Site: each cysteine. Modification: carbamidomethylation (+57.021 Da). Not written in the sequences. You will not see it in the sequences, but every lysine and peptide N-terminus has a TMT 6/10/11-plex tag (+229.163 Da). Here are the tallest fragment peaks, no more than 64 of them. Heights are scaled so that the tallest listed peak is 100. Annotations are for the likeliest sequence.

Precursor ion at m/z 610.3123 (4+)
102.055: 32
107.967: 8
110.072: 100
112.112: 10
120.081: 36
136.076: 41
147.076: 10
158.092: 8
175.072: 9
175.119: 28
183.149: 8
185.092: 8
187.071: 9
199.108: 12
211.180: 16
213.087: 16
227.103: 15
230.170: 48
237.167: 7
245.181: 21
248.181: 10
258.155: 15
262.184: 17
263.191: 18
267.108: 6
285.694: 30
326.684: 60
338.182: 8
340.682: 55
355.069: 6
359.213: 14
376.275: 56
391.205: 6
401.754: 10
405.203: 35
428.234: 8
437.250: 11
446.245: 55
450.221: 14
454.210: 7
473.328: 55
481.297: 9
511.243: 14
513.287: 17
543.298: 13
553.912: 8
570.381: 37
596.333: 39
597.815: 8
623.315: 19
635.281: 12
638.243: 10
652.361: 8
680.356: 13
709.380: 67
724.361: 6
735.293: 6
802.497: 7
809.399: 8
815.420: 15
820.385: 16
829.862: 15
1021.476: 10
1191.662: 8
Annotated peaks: -
Candidate: no confident match
Measured neutral mass: 2437.220 Da

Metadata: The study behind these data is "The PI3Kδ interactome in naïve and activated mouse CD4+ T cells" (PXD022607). The sample originates from Mus musculus. Sample details: material: CD4+ T cell blasts; extract: streptavidin affinity purification; mixed: p110δ-AviTag vs control pull-down, unstimulated vs TCR-stimulated. The proteins underwent trypsin digestion. Recorded with HCD fragmentation (instrument: Q Exactive Plus).